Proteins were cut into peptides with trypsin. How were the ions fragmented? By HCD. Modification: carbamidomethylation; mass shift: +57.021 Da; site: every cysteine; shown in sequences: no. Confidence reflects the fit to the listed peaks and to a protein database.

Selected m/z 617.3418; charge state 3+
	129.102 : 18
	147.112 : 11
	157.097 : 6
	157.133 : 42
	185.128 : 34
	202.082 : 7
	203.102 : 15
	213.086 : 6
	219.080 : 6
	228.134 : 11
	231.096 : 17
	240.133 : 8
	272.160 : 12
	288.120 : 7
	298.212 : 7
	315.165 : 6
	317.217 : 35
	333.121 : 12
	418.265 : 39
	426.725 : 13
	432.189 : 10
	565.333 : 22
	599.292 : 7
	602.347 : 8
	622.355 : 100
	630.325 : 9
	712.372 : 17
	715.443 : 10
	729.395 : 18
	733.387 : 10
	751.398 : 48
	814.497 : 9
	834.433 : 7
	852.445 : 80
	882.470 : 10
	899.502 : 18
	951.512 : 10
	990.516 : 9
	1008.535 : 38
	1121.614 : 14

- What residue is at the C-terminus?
  Residue: lysine (K).

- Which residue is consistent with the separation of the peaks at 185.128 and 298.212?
  The gap is 113.084, which matches leucine or isoleucine (L/I), residue mass 113.084.

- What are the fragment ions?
  147.11 -> y1 +K, 317.22 -> y2 +K(ac), 418.27 -> y3 +T, 565.33 -> y4 +F, 622.36 -> y5 +G, 751.40 -> y6 +E, 852.45 -> y7 +T, 426.73 -> y7++, 951.51 -> y8 +V, 1008.54 -> y9 +G, 1121.61 -> y10 +I, 185.13 -> b2 +AL, 298.21 -> b3 +L, 630.33 -> b6 +NSM, 729.40 -> b7 +V, 899.50 -> b9 +IG, 129.10 -> y1-H2O, 733.39 -> y6-H2O, 834.43 -> y7-H2O, 990.52 -> y9-H2O, 712.37 -> b7-NH3, 882.47 -> b9-NH3, 157.13 -> a2, 157.10 -> int. GV, 202.08 -> int. NS, 203.10 -> int. TE-CO, 213.09 -> int. TE-H2O, 219.08 -> int. SM, 228.13 -> int. LN, 231.10 -> int. TE, 272.16 -> int. TK(ac), 288.12 -> int. TEG, 315.17 -> int. LNS, 333.12 -> int. NSM, 432.19 -> int. NSMV

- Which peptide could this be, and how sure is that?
  ALLNSMVIGVTEGFTK(ac)K (0.90)

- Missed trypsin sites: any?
  No missed sites.

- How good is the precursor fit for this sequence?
  That is an error of +0.9 ppm, since the calculated m/z is 617.3413.